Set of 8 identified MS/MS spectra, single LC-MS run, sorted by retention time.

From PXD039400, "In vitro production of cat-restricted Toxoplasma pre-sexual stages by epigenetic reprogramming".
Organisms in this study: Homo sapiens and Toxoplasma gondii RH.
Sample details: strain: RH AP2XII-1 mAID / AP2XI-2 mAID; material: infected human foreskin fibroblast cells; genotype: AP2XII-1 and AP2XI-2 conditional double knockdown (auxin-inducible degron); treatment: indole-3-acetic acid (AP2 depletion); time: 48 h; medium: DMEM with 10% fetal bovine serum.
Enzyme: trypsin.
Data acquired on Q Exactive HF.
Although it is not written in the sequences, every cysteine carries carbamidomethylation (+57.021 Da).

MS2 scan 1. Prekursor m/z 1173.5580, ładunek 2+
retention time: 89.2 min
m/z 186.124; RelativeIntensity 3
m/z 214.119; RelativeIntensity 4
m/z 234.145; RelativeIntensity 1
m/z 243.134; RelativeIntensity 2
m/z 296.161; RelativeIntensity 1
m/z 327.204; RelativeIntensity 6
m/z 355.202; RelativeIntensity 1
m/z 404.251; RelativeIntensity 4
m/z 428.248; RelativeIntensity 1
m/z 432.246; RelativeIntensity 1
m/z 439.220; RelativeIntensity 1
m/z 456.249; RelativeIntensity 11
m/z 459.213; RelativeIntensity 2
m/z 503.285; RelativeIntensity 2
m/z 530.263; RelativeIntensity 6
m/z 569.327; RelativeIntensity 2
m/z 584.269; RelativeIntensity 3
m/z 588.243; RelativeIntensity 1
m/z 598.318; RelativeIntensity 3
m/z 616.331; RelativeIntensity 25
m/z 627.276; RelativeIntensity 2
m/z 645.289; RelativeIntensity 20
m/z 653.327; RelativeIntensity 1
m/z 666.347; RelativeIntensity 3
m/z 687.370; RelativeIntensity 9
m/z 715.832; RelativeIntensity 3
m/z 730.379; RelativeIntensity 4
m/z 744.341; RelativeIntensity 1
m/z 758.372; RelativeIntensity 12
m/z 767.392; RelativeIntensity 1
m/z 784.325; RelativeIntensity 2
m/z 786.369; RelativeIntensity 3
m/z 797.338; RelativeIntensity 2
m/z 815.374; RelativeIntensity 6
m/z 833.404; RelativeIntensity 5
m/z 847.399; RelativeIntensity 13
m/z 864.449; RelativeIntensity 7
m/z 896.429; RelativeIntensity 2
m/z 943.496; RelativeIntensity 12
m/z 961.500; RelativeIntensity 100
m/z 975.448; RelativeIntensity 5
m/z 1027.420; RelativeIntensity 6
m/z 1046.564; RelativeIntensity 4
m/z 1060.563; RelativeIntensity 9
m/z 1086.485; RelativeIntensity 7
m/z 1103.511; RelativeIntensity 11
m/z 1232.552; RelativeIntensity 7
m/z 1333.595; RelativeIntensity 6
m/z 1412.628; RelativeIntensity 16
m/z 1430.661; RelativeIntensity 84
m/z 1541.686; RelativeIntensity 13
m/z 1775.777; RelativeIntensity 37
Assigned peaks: 186.124 is a2, 214.119 is b2, 234.145 is y2, 243.134 is internal-LE, 327.204 is b3, 404.251 is y4, 428.248 is a4, 439.220 is b4-NH3, 456.249 is b4, 569.327 is b5, 584.269 is internal-PTEQQ, 598.318 is y6-H2O, 616.331 is y6, 687.370 is y7, 715.832 is y13^2, 786.369 is b7, 847.399 is y8, 896.429 is b8-H2O, 975.448 is y9, 1086.485 is y10-NH3, 1103.511 is y10, 1232.552 is y11, 1333.595 is y12, 1412.628 is y13-H2O, 1430.661 is y13, 1541.686 is y14-NH3, 1775.777 is y16
Peptide: NVLEIGCQPTEQQCAPDGLSK isolated at M+2
Certainty: 0.99
Intensity explained: 57%; Backbone bonds with an ion: 15 of 20; Stretches of unproven order: N1-V2, G6-C7, P16-D17, G18-L19, S20-K21

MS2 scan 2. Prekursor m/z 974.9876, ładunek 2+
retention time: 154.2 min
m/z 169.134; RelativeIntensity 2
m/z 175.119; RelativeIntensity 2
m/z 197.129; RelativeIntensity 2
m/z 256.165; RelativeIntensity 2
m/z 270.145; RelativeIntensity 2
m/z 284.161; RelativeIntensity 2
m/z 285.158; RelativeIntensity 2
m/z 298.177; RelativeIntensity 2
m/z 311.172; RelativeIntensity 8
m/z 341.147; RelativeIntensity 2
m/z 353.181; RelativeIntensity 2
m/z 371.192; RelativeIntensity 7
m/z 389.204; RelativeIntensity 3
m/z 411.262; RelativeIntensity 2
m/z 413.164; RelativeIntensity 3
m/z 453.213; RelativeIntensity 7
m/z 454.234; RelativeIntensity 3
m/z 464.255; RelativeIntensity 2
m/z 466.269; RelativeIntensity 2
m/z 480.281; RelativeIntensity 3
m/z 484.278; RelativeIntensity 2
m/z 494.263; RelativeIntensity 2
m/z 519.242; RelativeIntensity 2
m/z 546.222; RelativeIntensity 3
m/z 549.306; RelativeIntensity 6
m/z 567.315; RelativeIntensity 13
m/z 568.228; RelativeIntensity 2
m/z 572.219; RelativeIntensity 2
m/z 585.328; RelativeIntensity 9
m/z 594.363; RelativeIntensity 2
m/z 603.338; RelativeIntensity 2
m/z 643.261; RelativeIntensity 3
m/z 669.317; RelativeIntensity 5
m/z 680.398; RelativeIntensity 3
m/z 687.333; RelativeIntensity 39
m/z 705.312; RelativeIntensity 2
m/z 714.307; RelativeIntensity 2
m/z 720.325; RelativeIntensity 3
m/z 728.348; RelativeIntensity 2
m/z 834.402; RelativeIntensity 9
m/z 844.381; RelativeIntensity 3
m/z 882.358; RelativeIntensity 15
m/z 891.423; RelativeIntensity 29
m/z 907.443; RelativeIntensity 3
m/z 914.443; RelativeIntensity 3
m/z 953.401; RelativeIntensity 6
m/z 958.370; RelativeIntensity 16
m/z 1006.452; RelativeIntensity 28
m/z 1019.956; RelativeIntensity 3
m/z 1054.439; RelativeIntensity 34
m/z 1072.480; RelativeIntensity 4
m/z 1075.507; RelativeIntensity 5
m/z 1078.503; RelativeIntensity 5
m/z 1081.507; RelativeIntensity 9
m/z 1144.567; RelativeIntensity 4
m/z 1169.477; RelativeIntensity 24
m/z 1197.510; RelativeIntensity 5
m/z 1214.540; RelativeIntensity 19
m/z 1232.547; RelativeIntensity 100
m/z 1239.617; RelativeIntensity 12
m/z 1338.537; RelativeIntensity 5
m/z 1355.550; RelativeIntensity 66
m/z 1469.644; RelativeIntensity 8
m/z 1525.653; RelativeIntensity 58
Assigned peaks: 270.145 is b3-H2O, 371.192 is b4-H2O, 389.204 is b4, 484.278 is b5-H2O, 519.242 is y4, 546.222 is internal-PEN(deam)GF, 585.328 is b6-H2O, 603.338 is b6, 669.317 is y6-H2O, 687.333 is y6, 834.402 is y7, 891.423 is y8, 1006.452 is y9, 1214.540 is y11-H2O, 1232.547 is y11
Peptide: SSLTLTIPEN(deam)GFPAEDQK isolated at M+1
Certainty: 0.90
Intensity explained: 41%; Backbone bonds with an ion: 8 of 17; Stretches of unproven order: S1-T4, L5-T6, P8-E9, P13-A14, E15-K18

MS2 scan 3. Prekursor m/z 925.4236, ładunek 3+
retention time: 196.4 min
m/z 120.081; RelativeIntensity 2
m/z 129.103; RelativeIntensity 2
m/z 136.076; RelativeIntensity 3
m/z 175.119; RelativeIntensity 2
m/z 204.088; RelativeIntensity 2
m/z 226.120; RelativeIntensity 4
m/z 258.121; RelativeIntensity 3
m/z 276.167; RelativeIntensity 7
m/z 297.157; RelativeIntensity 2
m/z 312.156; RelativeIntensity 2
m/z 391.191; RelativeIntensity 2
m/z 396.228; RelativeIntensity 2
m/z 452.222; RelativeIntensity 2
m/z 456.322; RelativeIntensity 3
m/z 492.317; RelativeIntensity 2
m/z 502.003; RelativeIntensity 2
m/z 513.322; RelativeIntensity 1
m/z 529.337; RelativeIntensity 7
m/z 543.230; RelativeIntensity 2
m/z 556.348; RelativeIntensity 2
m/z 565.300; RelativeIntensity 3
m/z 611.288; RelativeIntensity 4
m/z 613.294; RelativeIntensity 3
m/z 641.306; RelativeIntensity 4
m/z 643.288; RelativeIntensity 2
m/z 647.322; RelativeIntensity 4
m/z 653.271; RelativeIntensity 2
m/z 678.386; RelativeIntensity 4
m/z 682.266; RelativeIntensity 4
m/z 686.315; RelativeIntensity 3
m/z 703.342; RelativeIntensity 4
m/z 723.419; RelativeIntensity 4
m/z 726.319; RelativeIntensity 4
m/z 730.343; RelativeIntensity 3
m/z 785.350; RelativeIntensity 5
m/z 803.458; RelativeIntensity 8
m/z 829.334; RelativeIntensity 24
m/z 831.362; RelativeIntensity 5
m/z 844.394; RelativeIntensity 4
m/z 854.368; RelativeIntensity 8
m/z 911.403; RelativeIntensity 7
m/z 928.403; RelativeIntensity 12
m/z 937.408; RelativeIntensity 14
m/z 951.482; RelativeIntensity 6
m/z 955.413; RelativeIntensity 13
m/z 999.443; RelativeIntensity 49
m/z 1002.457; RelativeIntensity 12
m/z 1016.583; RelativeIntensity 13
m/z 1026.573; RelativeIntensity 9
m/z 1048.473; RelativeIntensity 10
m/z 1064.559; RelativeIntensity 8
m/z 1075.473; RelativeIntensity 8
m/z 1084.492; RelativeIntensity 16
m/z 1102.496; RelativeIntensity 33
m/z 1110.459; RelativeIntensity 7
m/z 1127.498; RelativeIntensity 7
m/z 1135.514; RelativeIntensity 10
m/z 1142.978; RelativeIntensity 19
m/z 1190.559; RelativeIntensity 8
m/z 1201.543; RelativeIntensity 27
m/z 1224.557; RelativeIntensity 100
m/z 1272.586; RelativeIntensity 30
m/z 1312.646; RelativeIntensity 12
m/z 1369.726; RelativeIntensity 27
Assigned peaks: 120.081 is immonium F, 136.076 is immonium Y, 175.119 is y1, 226.120 is internal-PQ, 276.167 is y2, 297.157 is internal-PQA, 391.191 is y3, 396.228 is internal-PQAV, 543.230 is b10-NH3^2, 611.288 is b6, 682.266 is y5, 829.334 is y6, 854.368 is b8, 928.403 is y7, 937.408 is b9-H2O, 955.413 is b9, 999.443 is y8, 1102.496 is b10, 1110.459 is y9-NH3, 1127.498 is y9, 1201.543 is b11, 1224.557 is y10, 1272.586 is b12
Peptide: DGSLTHDQTFVAYNPQAVFCMDTR isolated at M+1
Certainty: 0.95
Intensity explained: 59%; Backbone bonds with an ion: 15 of 23; Stretches of unproven order: D1-H6, D7-Q8, Y13-N14, C20-M21

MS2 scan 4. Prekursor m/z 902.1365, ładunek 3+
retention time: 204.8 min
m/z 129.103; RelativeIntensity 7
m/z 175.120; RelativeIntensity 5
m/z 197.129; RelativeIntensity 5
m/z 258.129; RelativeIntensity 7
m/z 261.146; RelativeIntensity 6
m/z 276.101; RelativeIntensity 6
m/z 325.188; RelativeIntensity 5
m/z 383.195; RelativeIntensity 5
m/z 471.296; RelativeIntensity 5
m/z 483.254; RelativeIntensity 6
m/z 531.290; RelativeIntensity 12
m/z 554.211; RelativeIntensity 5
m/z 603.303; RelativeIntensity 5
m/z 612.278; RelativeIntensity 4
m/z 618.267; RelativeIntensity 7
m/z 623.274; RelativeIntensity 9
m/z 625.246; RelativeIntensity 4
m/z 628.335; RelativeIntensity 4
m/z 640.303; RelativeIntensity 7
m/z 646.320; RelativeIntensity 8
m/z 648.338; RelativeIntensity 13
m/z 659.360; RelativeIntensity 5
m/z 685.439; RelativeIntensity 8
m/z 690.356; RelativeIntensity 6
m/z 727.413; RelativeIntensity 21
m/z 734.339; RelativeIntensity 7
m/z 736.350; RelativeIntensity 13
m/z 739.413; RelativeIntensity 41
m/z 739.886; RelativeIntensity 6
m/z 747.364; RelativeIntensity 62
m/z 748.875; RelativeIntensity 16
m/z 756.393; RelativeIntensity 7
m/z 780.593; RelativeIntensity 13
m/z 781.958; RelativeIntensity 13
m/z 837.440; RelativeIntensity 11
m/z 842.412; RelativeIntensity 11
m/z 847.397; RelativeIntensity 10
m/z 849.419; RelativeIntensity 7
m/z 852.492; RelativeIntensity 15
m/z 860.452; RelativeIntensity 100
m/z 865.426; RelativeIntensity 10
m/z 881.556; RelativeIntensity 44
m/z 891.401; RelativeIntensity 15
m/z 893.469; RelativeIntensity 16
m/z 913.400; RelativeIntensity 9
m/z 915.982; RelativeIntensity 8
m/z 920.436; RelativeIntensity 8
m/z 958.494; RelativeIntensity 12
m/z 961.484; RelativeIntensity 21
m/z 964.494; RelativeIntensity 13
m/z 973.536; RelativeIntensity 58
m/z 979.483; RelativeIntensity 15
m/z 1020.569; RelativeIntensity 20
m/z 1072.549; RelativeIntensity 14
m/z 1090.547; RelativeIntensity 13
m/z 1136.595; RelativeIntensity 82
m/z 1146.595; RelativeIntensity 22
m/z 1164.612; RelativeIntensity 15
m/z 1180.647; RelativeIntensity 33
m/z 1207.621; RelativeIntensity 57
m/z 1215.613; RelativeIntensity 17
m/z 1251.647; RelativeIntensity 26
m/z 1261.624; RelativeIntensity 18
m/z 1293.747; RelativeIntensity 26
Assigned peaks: 175.120 is y1, 276.101 is b2, 383.195 is internal-PLGD, 531.290 is y4, 646.320 is y5, 648.338 is b12^2, 727.413 is b6, 747.364 is y6, 860.452 is y7, 865.426 is b16^2, 973.536 is y8, 979.483 is y18-H2O^2, 1136.595 is y9, 1207.621 is y10
Peptide: M(ox)QPIKIPLGDGEAEAYILTDQEVR isolated at M+2
Certainty: 0.90
Intensity explained: 42%; Backbone bonds with an ion: 11 of 23; Stretches of unproven order: M1-Q2, P3-I6, P7-E12, A13-E14, Q21-V23

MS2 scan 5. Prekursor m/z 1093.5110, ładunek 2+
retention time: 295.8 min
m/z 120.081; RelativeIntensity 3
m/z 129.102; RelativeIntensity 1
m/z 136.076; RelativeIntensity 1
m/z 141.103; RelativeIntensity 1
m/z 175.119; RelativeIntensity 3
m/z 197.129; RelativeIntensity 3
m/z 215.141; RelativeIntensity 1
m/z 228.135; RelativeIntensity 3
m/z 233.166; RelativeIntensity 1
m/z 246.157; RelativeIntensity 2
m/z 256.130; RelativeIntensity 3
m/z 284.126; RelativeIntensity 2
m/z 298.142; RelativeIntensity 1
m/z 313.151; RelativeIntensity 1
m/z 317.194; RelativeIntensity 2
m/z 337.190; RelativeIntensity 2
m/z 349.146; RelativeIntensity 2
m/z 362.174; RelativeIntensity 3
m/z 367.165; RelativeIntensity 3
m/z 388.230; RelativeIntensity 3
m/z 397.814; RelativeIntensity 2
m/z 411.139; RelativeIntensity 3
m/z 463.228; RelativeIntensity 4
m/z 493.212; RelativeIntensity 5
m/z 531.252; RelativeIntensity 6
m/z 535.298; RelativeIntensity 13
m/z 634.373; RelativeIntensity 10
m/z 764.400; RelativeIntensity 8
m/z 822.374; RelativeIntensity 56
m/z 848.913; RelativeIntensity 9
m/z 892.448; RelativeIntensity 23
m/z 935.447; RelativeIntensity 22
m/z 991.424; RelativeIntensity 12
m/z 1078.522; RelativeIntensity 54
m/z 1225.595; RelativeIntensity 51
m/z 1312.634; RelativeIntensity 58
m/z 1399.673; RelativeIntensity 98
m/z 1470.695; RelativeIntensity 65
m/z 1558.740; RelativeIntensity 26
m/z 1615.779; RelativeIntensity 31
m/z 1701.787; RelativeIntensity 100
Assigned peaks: 120.081 is immonium F, 175.119 is y1, 246.157 is y2, 256.130 is internal-PAS, 298.142 is b3-H2O, 313.151 is internal-PASG, 317.194 is y3, 388.230 is y4, 535.298 is y5, 634.373 is y6, 892.448 is y8, 935.447 is y18^2, 1078.522 is y9, 1225.595 is y10, 1312.634 is y11, 1399.673 is y12, 1470.695 is y13, 1701.787 is y16
Peptide: VSEPASGSASSFWEEVFAAAR isolated at M+1
Certainty: 0.99
Intensity explained: 74%; Backbone bonds with an ion: 14 of 20; Stretches of unproven order: V1-E3, P4-A5, S6-S8

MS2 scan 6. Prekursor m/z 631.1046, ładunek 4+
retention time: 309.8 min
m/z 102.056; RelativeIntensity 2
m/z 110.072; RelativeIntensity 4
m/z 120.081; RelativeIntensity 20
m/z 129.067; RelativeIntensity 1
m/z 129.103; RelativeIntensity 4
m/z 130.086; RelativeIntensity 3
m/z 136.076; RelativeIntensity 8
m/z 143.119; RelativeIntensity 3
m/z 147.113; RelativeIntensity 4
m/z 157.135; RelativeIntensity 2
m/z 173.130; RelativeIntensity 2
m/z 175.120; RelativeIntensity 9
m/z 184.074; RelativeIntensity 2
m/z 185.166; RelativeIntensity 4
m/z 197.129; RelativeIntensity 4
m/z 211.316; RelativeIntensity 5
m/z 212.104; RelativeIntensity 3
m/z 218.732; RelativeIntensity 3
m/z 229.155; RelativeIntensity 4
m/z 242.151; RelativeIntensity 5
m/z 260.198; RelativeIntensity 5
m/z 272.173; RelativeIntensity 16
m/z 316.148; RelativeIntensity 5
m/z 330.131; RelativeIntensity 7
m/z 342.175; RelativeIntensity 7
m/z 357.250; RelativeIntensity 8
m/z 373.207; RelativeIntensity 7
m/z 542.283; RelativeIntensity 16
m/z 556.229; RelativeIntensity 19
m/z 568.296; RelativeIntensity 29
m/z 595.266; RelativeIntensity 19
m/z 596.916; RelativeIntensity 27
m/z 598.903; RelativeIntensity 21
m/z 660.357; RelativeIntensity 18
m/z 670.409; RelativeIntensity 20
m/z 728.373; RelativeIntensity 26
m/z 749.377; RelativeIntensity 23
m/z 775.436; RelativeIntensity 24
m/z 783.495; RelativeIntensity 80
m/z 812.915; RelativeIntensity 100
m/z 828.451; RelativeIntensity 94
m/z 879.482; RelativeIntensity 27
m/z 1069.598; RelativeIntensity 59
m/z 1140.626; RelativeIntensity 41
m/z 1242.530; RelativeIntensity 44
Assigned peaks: 102.056 is immonium E, 110.072 is immonium H, 120.081 is immonium F, 175.120 is y1, 242.151 is internal-IQ, 330.131 is internal-EEA, 542.283 is y13^3, 556.229 is internal-PEEEA, 568.296 is y4, 670.409 is b6, 783.495 is b7, 812.915 is y13^2, 828.451 is y6, 1069.598 is y8, 1140.626 is y9
Peptide: IKTDVLLLPEEEAIQFLHQQR isolated at M+1
Certainty: 0.90
Intensity explained: 60%; Backbone bonds with an ion: 8 of 20; Stretches of unproven order: I1-L6, P9-E12, I14-Q15, F16-L17, H18-Q20

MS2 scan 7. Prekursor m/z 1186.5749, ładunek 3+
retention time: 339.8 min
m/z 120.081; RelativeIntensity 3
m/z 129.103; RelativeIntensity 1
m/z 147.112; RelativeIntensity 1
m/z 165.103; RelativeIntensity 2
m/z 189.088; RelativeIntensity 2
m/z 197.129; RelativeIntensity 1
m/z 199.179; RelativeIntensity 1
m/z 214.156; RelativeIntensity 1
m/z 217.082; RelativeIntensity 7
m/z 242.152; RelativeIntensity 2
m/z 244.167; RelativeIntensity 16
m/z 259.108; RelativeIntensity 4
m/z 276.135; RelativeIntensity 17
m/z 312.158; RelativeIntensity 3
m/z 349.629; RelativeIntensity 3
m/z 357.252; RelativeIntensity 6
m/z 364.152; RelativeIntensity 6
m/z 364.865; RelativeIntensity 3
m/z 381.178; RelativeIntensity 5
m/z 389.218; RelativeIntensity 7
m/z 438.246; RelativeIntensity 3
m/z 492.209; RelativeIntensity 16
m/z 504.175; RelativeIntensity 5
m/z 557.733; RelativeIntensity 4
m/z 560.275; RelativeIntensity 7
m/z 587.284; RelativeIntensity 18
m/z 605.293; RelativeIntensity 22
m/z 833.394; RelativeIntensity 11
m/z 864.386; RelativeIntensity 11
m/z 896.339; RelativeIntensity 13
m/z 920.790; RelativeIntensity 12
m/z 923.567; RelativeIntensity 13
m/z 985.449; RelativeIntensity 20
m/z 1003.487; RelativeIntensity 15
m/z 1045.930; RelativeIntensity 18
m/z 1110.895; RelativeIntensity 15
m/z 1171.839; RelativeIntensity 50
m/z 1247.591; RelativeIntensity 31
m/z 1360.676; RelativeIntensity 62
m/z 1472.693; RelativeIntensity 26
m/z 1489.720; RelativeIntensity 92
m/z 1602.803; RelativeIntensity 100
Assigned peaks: 120.081 is immonium F, 129.103 is y1-H2O, 147.112 is y1, 189.088 is a2, 214.156 is internal-QL-CO, 217.082 is b2, 242.152 is internal-QL, 244.167 is y2, 276.135 is internal-FQ, 357.252 is y3, 364.152 is b3, 389.218 is internal-FQL, 492.209 is b4, 587.284 is b5-H2O, 605.293 is b5, 833.394 is b7, 1360.676 is y12, 1472.693 is y13-NH3, 1489.720 is y13, 1602.803 is y14
Peptide: SEFQLIDLSDDGFCTLLLENGETKDDLMLPK isolated at M+1
Certainty: 0.90
Intensity explained: 64%; Backbone bonds with an ion: 11 of 30; Stretches of unproven order: S1-E2, I6-D7, L8-L17, N20-M28

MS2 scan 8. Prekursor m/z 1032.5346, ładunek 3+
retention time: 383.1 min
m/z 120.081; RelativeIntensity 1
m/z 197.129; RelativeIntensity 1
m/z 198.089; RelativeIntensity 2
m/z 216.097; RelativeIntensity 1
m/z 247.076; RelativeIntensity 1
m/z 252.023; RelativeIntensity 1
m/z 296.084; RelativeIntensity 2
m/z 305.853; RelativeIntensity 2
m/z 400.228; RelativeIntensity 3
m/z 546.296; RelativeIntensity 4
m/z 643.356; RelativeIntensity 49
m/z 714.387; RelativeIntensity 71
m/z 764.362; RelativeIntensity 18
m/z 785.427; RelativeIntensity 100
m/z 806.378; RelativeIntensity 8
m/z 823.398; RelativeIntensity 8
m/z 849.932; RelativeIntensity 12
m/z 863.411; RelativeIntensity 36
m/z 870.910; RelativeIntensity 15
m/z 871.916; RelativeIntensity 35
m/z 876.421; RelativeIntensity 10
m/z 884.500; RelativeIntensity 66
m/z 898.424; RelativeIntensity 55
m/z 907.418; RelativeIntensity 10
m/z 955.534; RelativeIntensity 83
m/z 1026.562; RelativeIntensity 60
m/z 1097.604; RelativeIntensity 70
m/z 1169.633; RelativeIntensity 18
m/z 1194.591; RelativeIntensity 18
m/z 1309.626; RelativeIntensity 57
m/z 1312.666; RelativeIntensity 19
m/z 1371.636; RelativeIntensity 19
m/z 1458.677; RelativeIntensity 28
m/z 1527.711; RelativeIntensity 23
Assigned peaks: 120.081 is immonium F, 198.089 is internal-NT-H2O, 216.097 is internal-NT, 546.296 is y6, 643.356 is y7, 714.387 is y8, 764.362 is b14^2, 785.427 is y9, 863.411 is b16-NH3^2, 871.916 is b16^2, 884.500 is y10, 898.424 is b17-H2O^2, 907.418 is b17^2, 955.534 is y11, 1026.562 is y12, 1097.604 is y13, 1194.591 is b11, 1309.626 is b12, 1527.711 is b14
Peptide: LGATGFFHSLYDFANTALAAAAVAAPAATAGR isolated at M+1
Certainty: 0.90
Intensity explained: 84%; Backbone bonds with an ion: 13 of 31; Stretches of unproven order: L1-Y11, F13-A14, N15-T16, L18-A19, A27-R32